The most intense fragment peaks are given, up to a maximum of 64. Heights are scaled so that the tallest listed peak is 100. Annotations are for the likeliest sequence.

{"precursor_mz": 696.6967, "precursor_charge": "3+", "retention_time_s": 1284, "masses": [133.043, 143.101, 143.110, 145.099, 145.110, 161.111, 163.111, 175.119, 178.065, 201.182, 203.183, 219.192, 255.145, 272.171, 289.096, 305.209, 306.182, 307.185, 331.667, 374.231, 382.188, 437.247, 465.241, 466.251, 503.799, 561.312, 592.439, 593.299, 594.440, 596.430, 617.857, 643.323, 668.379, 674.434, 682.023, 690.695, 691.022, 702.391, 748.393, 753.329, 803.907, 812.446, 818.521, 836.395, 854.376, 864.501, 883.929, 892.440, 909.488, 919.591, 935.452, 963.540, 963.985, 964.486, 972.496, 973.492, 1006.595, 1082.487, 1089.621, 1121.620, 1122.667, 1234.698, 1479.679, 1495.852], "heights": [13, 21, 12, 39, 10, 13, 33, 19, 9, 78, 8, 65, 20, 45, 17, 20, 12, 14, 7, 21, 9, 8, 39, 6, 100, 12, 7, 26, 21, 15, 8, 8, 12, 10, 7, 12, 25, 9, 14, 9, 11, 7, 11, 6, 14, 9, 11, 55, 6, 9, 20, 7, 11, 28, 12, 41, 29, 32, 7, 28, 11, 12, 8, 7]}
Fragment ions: imm. C(cam) (133.04), y1 (175.12), y2-NH3 (255.15), y2 (272.17), tag ion (305.21), a1 (437.25), b1 (465.24), y6²⁺ (503.80), y7²⁺ (561.31), b2 (593.30), y8²⁺ (617.86), y9²⁺ (668.38), precursor-H2O³⁺ (690.70), precursor-NH3³⁺ (691.02), y10²⁺ (748.39), b3 (753.33), y11-NH3²⁺ (803.91), y4 (818.52), b4 (854.38), y6 (1006.60), b6 (1082.49), y7 (1121.62), y8 (1234.70)
Candidate sequences:
1. (+304.21)-C(+57.02)QC(+57.02)TLDSTNK(+304.21)PR - 0.99
Calculated mass: 2087.0713 Da
Intensity explained: 42%
Backbone bonds with an ion: 9 of 11
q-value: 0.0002
Taxon: Penaeus vannamei
Observed mass: 2087.068 Da
Order not fixed by the main ion series: S7-T8, N9-K10

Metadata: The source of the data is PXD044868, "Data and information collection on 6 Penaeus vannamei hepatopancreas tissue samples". Sample species: Penaeus vannamei. Conditions of this sample: material: hepatopancreas; treatment: white spot syndrome virus infection; time: 12 h post infection. Digestion protease: trypsin. The spectra were recorded on Q Exactive HF.